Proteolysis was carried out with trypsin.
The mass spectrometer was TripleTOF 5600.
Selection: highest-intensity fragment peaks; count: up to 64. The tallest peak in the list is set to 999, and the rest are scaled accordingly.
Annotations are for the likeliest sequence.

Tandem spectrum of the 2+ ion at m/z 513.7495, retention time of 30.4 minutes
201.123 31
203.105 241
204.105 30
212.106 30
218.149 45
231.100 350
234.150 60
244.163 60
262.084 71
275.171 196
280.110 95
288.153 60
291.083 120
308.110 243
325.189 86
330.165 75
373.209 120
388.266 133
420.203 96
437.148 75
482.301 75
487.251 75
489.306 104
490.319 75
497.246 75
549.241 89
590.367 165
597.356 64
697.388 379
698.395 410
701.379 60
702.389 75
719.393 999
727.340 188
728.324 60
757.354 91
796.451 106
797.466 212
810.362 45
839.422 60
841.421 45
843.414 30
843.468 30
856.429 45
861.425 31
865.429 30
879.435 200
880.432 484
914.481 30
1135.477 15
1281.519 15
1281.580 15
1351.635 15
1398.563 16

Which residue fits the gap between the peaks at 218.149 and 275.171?
Observed 57.022, residue mass 57.021, matched to glycine (G).

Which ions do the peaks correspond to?
y2-NH3 at 201.123, y2 at 218.149, y3 at 275.171, a2 at 280.110, b2 at 308.110, internal-TTIG at 373.209, b3 at 437.148, y5 at 489.306, y7-H2O at 701.379, y7 at 719.393

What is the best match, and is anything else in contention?
FC[Carbamidomethyl]ETTIGAK - 0.99

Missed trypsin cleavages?
None present.